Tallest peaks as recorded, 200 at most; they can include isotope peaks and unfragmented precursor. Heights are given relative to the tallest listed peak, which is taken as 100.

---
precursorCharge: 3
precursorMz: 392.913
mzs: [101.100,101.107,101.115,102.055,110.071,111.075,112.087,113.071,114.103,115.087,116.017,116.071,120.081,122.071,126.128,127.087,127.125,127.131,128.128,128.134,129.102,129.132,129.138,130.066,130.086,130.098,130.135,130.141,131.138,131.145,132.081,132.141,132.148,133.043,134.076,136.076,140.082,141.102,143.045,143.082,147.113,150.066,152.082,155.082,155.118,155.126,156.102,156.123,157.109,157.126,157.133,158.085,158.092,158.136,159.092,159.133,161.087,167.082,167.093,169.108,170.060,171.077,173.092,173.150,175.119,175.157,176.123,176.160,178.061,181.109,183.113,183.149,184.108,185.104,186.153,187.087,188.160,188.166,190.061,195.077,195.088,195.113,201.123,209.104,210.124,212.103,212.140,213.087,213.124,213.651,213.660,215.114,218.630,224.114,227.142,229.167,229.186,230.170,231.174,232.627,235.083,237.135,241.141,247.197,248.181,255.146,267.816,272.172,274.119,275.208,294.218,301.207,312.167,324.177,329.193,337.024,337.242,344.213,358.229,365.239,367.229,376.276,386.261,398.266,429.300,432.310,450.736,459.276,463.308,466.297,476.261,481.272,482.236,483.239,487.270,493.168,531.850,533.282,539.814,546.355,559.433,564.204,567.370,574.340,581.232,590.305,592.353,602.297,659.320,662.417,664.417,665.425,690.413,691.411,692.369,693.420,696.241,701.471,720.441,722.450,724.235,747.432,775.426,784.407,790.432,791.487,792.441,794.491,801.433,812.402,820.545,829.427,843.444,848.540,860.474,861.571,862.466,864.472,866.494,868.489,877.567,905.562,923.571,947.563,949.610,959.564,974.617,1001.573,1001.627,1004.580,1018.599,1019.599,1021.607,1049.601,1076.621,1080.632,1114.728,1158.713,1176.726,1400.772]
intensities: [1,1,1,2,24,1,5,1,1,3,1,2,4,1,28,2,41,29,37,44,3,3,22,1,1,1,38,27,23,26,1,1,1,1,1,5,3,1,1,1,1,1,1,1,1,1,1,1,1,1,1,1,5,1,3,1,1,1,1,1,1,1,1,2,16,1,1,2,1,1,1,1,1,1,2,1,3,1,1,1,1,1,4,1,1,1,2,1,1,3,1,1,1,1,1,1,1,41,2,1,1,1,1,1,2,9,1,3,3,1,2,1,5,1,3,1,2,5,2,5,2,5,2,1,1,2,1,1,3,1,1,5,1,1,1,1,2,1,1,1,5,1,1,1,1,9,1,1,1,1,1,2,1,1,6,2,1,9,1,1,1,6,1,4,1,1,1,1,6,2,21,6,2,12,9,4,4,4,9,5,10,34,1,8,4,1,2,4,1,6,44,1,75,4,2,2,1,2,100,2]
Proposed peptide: (+229.16)-K(+229.16)GGFGPR (0.98)
Chemical formula: C48[13C]8H91N13[15N]2O12
Calculated mass: 1175.7181 Da
Explained intensity: 60%
Bonds covered: 6 of 6
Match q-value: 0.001
Taxon: Homo sapiens
Measured neutral mass: 1175.717 Da
Order not fixed by the main ion series: none
Matched peaks:
  1176.726 precursor
  128.134 tag reporter
  230.170 whole tag
  127.125 tag reporter
  130.135 tag reporter
  128.128 tag reporter
  905.562 b5
  127.131 tag reporter
  126.128 tag reporter
  130.141 tag reporter
  131.145 tag reporter
  131.138 tag reporter
  129.138 tag reporter
  820.545 a4
  175.119 y1
  848.540 b4
  877.567 a5
  255.146 y2-NH3
  701.471 b3
  590.305 y6
  559.433 a1
  158.092 y1-NH3
  312.167 y3-NH3
  112.087 imm. R-NH3
  120.081 imm. F
  129.132 tag reporter
  329.193 y3
  272.172 y2
  294.218 b1++
  231.174 whole tag isotope
  476.261 y4
  157.109 y1-H2O
  533.282 y5
  176.123 y1 isotope
  132.148 tag reporter isotope
  132.141 tag reporter isotope

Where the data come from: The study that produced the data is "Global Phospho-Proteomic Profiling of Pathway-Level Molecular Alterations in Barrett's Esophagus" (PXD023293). Organism of origin: Homo sapiens. Sample conditions: material: esophageal biopsy; multiplexed: Barrett's esophagus, paired adjacent normal and non-Barrett's control biopsies. The protease here was trypsin. Acquisition instrument: Q Exactive HF-X. Multiply charged fragments may be listed at their singly charged m/z, since the data were charge-deconvoluted.